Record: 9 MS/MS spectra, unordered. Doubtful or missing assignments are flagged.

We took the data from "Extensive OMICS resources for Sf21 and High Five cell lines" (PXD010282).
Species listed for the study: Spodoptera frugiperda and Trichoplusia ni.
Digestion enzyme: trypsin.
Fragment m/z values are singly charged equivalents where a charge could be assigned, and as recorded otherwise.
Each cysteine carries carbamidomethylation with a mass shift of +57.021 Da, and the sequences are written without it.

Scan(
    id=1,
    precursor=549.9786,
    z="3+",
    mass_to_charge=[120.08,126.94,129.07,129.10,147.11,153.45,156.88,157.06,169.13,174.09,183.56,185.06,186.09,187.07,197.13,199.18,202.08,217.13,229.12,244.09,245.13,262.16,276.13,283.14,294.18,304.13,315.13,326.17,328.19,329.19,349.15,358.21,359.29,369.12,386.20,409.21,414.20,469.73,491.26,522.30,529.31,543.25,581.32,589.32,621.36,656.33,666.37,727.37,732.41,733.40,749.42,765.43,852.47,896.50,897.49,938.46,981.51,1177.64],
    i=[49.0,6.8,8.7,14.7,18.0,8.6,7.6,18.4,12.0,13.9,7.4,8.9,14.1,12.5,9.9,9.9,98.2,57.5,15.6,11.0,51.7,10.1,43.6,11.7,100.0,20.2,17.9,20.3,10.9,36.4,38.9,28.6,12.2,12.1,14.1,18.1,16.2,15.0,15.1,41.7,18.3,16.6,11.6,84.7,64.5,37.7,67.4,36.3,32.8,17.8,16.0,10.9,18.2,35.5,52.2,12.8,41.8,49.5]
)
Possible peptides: unassigned
Neutral mass: 1646.914 Da

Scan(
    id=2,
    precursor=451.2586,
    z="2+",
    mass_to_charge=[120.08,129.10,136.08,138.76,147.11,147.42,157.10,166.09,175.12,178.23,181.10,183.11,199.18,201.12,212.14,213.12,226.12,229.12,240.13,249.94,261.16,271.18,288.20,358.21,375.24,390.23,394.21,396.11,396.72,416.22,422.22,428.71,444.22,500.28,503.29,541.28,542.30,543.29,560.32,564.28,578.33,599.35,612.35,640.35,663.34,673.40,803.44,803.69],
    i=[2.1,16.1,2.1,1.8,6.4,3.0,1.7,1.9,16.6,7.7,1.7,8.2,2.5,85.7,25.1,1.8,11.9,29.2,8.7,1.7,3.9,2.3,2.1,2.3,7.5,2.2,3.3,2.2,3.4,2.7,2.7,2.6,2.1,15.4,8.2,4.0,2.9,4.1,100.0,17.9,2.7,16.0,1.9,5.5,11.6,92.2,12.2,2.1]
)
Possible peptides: {"DLLGQSLR": "95%"}
Intensity explained: 61% | Protein: Conserved oligomeric Golgi complex subunit 2 (LOC113498660, A0A7E5W2Q7) | Neutral mass: 900.503 Da
Labelled peaks:
mz,ion
175.12,y1
201.12,a2
229.12,b2
271.18,y2-NH3
288.20,y2
358.21,y3-NH3
375.24,y3
503.29,y4
543.29,y5-NH3
560.32,y5
673.40,y6

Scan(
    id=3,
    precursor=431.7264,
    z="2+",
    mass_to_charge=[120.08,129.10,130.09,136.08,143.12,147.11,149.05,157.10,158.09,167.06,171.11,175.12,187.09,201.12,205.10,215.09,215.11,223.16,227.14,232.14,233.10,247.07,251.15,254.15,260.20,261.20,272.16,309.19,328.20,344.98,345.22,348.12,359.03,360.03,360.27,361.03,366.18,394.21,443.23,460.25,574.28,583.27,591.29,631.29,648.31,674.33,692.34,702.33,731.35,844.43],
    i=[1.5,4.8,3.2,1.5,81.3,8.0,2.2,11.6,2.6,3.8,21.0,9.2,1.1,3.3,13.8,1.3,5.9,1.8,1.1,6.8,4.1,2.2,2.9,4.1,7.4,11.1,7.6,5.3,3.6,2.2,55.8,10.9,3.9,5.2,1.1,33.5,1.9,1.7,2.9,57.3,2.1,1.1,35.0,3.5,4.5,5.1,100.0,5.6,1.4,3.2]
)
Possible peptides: {"GITMDIGR": "98%"}
Intensity explained: 76% | Protein: HBS1-like protein (LOC113492864, A0A7E5VDL7) | Neutral mass: 861.438 Da
Labelled peaks:
mz,ion
143.12,a2
158.09,y1-NH3
171.11,b2
175.12,y1
205.10,internal TM-CO
215.09,internal TM-H2O
215.11,y2-NH3
232.14,y2
233.10,internal TM
247.07,internal MD
254.15,b3-H2O
272.16,b3
328.20,y3-NH3
345.22,y3
348.12,internal TMD
394.21,y7-H2O++
443.23,y4-NH3
460.25,y4
591.29,y5
674.33,y6-H2O
692.34,y6

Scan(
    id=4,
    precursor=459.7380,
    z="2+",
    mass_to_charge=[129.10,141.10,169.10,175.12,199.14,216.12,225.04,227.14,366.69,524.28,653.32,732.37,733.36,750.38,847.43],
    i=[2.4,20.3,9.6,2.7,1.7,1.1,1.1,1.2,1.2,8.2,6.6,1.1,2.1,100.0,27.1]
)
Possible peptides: {"APPETFTR": "95%"}
Intensity explained: 96% | Protein: SID1 transmembrane family member 1-like isoform X1 (LOC113502501, A0A7E5WGR4) | Neutral mass: 917.461 Da
Labelled peaks:
mz,ion
141.10,a2
169.10,b2
175.12,y1
366.69,y6-H2O++
524.28,y4
653.32,y5
732.37,y6-H2O
733.36,y6-NH3
750.38,y6
847.43,y7

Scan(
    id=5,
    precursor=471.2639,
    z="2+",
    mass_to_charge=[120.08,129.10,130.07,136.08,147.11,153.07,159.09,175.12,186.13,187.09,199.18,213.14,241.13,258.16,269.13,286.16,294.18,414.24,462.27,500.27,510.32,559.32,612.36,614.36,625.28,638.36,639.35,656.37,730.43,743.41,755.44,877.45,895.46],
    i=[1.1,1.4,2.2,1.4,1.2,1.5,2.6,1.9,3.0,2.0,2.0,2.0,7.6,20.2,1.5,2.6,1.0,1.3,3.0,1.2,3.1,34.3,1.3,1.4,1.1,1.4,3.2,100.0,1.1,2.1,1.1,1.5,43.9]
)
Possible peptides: none found
Neutral mass: 940.513 Da

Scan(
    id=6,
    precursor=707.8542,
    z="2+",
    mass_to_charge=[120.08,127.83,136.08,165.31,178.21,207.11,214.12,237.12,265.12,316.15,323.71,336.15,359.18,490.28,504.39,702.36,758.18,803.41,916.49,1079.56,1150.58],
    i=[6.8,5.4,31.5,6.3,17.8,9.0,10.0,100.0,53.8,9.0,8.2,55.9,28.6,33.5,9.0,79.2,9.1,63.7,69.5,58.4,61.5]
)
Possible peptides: {"ATYYLAFFGFSK": "70%"}
Neutral mass: 1413.694 Da
Labelled peaks:
mz,ion
120.08,Imm-F
136.08,Imm-Y
336.15,b3
803.41,y7
916.49,y8
1079.56,y9

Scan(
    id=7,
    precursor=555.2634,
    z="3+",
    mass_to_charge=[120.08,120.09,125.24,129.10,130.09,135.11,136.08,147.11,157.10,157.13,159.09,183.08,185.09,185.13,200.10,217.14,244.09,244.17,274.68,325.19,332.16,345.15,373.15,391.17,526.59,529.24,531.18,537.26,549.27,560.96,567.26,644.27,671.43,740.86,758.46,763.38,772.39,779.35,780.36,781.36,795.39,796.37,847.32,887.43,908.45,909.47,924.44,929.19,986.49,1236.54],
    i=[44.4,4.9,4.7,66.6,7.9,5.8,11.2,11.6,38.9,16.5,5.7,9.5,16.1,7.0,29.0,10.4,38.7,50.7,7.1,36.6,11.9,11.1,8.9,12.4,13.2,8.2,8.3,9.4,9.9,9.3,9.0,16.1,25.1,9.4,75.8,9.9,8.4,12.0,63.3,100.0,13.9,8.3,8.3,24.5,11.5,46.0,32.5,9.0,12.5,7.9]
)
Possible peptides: {"SPFSMQVDDYHIPK": "95%"}
Intensity explained: 36% | Neutral mass: 1662.768 Da
Labelled peaks:
mz,ion
120.08,Imm-F
129.10,y1-H2O
130.09,y1-NH3
136.08,Imm-Y
147.11,y1
157.10,a2
185.09,b2
244.17,y2
332.16,b3
531.18,internal DDYH
780.36,y13-NH3++
887.43,y7
986.49,y8

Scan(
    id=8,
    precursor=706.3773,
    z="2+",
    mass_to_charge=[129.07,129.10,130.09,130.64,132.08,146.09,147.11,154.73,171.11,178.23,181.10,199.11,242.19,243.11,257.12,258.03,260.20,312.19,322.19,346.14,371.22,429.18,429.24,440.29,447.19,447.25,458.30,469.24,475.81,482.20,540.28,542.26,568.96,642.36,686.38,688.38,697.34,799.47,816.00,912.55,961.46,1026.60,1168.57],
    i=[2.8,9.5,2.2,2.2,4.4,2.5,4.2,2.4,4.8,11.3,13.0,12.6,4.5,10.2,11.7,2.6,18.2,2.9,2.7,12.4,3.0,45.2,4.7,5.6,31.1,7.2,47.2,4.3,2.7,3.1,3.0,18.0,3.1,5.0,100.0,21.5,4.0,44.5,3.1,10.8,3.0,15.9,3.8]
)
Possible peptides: unidentified
Neutral mass: 1410.740 Da

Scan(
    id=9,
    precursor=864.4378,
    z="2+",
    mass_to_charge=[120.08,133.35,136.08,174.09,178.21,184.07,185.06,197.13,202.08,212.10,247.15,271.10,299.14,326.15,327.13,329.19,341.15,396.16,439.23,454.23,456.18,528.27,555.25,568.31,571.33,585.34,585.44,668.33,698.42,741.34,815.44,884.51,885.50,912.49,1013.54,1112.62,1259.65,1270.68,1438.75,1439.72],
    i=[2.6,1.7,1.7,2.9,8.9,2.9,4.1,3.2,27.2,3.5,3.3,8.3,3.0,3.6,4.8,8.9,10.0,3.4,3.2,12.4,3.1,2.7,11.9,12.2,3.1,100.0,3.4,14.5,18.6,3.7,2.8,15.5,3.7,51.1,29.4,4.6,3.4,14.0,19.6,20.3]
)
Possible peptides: no peptide assigned
Neutral mass: 1726.861 Da